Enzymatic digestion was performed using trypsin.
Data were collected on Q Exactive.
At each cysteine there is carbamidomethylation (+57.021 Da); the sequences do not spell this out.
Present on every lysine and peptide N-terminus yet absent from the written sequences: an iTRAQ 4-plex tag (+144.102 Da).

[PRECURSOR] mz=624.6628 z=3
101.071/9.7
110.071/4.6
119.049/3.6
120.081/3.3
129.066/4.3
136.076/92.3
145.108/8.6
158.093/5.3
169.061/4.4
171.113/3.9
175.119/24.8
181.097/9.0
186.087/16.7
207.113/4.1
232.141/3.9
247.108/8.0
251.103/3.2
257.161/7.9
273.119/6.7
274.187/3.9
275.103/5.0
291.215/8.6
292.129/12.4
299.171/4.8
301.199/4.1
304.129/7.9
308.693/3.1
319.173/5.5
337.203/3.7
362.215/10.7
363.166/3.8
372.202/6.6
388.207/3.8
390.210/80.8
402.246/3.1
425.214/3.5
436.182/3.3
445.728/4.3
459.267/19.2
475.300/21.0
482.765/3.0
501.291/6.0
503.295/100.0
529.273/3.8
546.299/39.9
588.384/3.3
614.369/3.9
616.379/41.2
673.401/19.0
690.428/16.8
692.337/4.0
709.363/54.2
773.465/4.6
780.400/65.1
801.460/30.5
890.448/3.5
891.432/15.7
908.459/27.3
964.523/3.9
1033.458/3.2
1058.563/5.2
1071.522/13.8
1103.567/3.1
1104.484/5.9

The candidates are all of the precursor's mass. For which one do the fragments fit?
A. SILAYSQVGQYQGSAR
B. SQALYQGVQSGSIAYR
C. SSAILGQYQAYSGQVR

C. The matched b and y ions number 3 for A, 2 for B and 17 for C.

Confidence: 0.99
Peak labels: 503.295 -> b4, 136.076 -> Imm-Y, 390.210 -> b3, 780.400 -> y7, 709.363 -> y6, 616.379 -> b5, 546.299 -> y5, 801.460 -> b7, 908.459 -> y8, 175.119 -> y1, 475.300 -> a4, 459.267 -> y4, 673.401 -> b6, 186.087 -> int(GQ), 891.432 -> y8-NH3, 1071.522 -> y9, 292.129 -> int(QY), 362.215 -> a3, 101.071 -> Imm-Q, 145.108 -> intact tag, 257.161 -> y2-NH3, 273.119 -> int(SGQ), 372.202 -> b3-H2O, 319.173 -> b2, 158.093 -> y1-NH3, 299.171 -> int(LGQ), 773.465 -> a7, 445.728 -> y8-H2O++, 692.337 -> y6-NH3, 964.523 -> b8, 232.141 -> b1, 171.113 -> int(LG), 274.187 -> y2, 529.273 -> y5-NH3, 363.166 -> int(YQA), 890.448 -> y8-H2O, 588.384 -> a5, 436.182 -> int(YSGQ), 251.103 -> int(YS), 402.246 -> y3